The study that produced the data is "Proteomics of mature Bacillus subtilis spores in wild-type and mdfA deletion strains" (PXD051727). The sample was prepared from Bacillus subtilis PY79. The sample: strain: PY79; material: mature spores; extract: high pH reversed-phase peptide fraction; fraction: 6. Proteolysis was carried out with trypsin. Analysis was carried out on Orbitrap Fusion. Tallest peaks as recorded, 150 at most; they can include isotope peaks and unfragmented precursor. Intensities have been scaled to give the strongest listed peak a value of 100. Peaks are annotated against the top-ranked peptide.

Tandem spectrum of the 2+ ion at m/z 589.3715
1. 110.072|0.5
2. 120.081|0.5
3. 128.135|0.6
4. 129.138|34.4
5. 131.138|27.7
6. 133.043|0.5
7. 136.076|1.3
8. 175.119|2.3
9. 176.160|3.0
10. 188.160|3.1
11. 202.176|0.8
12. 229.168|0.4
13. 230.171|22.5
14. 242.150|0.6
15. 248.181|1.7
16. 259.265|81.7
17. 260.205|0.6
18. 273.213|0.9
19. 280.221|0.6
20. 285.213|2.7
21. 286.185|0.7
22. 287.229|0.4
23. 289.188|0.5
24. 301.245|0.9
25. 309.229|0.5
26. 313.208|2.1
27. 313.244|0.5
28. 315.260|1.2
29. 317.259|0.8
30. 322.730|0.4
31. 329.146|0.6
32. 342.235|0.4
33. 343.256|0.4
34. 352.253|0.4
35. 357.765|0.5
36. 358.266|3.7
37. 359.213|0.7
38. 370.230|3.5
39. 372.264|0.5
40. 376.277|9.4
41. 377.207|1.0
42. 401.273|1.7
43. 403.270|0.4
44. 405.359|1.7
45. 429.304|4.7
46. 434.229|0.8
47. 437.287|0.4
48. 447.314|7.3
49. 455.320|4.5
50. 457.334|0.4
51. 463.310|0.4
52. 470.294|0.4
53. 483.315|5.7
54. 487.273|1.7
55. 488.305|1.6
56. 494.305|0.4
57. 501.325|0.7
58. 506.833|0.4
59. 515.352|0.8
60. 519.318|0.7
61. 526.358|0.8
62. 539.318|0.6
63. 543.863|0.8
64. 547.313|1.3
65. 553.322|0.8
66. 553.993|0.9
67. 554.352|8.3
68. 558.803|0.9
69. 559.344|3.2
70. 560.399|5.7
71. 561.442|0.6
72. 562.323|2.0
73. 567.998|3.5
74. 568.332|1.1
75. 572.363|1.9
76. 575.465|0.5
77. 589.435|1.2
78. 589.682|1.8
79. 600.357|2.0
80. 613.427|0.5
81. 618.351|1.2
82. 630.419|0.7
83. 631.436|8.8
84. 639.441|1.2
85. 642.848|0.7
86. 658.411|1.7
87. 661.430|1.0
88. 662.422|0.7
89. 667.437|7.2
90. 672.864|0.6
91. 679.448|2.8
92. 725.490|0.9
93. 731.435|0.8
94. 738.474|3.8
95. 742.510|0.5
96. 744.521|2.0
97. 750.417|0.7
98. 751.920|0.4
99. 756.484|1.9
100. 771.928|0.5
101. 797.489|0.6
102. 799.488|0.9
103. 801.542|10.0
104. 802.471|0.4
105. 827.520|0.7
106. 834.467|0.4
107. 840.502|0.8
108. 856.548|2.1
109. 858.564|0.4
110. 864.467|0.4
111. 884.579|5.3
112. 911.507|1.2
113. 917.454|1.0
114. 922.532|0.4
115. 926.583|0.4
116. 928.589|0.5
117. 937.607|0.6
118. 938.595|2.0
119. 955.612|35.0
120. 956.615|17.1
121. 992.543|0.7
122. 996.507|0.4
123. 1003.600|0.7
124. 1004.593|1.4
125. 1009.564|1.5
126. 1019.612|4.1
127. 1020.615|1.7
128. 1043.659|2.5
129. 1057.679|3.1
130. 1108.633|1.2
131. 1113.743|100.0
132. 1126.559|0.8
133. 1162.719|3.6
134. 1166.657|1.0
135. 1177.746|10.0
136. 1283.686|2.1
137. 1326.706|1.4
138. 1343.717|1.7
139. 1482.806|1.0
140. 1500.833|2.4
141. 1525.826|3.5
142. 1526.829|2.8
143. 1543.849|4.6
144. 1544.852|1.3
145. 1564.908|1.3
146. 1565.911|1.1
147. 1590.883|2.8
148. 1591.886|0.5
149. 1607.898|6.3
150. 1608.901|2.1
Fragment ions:
128.135: tag reporter
129.138: tag reporter
131.138: tag reporter
230.171: intact tag
358.266: y_1-H2O
370.230: b_2-CH4SO
376.277: y_1
377.207: b_1
401.273: y_6²⁺
429.304: y_2-H2O
434.229: b_2
447.314: y_2
483.315: b_3-CH4SO
519.318: a_3
547.313: b_3
554.352: b_4-CH4SO
560.399: y_3
613.427: y_4-H2O
618.351: b_4
631.436: y_4
667.437: b_5-CH4SO
731.435: b_5
738.474: b_6-CH4SO
744.521: y_5
801.542: y_6
802.471: b_6
1177.746: p
Candidate: [TMT6plex]-M[Oxidation]GIALAK[TMT6plex], 90%
Modified residues: a TMT 6/10/11-plex tag on the N-terminus, oxidation on M1 and a TMT 6/10/11-plex tag on K7; Elemental formula: C47[13C]8H98N10[15N]2O13S; Precursor mass error: -1.8 ppm; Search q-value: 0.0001; Source protein: Elongation factor G (fusA, P80868); Residues: 422-428; Observed mass: 1176.728 Da; Order not shown by the fragments: none